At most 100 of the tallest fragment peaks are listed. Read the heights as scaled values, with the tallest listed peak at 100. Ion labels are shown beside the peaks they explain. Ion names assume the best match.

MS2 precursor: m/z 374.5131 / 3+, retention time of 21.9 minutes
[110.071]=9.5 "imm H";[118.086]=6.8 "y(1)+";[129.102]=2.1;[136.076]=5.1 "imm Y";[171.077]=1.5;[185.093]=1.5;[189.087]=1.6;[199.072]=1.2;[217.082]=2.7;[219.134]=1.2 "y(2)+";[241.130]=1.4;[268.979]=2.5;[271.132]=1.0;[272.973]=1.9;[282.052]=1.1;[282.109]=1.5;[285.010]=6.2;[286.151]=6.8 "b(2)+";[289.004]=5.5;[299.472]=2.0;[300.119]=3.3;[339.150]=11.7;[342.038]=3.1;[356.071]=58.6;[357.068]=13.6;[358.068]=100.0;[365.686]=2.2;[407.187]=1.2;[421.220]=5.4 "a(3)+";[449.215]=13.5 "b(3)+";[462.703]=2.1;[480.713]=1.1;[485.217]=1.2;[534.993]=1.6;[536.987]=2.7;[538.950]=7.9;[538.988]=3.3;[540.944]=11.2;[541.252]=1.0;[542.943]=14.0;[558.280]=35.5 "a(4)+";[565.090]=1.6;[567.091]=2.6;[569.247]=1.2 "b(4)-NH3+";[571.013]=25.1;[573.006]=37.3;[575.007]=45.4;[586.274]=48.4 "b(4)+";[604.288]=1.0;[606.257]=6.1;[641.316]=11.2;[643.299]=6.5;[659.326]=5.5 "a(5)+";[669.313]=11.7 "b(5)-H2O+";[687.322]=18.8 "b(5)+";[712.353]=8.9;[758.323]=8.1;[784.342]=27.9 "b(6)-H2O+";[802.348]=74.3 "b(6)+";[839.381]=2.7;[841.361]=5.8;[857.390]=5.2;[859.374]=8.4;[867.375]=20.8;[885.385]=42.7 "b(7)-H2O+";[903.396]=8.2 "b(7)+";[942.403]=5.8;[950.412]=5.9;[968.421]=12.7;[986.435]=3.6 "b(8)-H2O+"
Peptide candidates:
  REYHTDTTV (high, 99%)
Elemental formula: C47H72N14O18
Monoisotopic mass: 1120.5149 Da
Precursor mass error: +2.3 ppm
Matched intensity: 40%
Backbone bonds with an ion: 7 of 8
Protein's organism: Homo sapiens
Neutral mass: 1120.517 Da
Order taken from the database: R1-E2

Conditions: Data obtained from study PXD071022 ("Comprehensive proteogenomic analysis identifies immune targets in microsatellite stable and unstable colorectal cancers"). The sample is from Homo sapiens. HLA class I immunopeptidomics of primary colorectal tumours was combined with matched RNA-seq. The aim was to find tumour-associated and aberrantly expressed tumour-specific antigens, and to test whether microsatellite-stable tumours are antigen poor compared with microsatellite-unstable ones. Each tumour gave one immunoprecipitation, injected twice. Experimental condition: material: primary tumor tissue (large intestine); clinical group: mucinous adenocarcinoma; extract: HLA class I peptides (W6/32 immunoprecipitation). The peptides under study were measured in the absence of a protease digestion step. Acquired on Orbitrap Ascend.